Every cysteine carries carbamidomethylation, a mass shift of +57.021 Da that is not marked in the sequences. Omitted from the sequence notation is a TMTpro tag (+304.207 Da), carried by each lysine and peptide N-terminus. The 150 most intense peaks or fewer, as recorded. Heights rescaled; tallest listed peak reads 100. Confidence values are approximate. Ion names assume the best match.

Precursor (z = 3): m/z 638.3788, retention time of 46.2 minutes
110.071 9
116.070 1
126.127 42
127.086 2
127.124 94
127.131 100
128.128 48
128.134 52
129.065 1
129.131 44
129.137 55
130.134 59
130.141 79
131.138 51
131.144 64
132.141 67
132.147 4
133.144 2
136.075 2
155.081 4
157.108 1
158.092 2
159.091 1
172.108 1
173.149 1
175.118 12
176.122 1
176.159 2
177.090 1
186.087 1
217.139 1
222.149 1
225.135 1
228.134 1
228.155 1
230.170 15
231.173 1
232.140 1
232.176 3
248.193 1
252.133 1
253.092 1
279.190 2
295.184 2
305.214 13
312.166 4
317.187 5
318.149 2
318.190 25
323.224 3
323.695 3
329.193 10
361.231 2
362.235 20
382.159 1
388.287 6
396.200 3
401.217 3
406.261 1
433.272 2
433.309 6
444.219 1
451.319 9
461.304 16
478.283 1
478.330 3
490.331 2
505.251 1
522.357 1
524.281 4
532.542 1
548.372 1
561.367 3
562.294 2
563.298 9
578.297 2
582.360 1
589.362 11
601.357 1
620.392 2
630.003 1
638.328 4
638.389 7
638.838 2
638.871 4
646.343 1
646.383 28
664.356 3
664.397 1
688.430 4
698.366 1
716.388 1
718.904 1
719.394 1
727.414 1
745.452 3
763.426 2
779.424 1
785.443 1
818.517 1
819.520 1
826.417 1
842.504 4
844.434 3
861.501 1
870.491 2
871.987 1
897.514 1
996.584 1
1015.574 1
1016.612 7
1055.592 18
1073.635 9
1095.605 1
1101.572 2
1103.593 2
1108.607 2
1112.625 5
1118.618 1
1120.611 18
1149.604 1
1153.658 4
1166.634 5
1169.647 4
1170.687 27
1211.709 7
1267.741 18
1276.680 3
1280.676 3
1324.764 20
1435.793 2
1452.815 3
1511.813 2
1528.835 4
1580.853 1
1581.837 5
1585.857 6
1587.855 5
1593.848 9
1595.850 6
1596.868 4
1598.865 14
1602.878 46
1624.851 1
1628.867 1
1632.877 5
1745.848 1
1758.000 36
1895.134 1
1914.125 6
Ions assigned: {"175.118": "y1 +R", "232.140": "y2 +G", "329.193": "y3 +P", "818.517": "y5 +GK", "1016.612": "y7 +PT", "1073.635": "y8 +G", "1170.687": "y9 +P", "1267.741": "y10 +P", "1324.764": "y11 +G", "1452.815": "y12 +Q", "362.235": "b1 +G", "461.304": "b2 +V", "589.362": "b3 +Q", "646.383": "b4 +G", "897.514": "b7 +PPG", "1095.605": "b9 +PT", "157.108": "y1-H2O", "158.092": "y1-NH3", "312.166": "y3-NH3", "1153.658": "y9-NH3", "1435.793": "y12-NH3", "861.501": "b13-NH3++", "433.309": "a2", "561.367": "a3", "252.133": "internal-GPP", "688.430": "internal-PTGK", "842.504": "internal-PGPTGK", "305.214": "whole tag", "126.127": "tag reporter", "127.124": "tag reporter", "127.131": "tag reporter", "128.128": "tag reporter", "128.134": "tag reporter", "129.131": "tag reporter", "129.137": "tag reporter", "130.134": "tag reporter", "130.141": "tag reporter", "131.138": "tag reporter", "131.144": "tag reporter", "132.141": "tag reporter", "132.147": "tag reporter", "133.144": "tag reporter", "176.122": "y1 isotope"}
Top candidate: GVQGPPGPTGKPGR
Conf.: 0.99
Modifications: only the fixed ones | Molecular formula: C72[13C]14H143N21[15N]4O23 | Calculated mass: 1912.1140 Da | Intensity explained: 70% | Cleavages seen: 11 of 13 | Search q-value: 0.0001 | Taxon: Mus musculus | Neutral mass: 1912.115 Da

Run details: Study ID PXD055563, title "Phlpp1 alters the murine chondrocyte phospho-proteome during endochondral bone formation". Sample origin: Mus musculus. enzyme=trypsin. The data come from Orbitrap Fusion Lumos.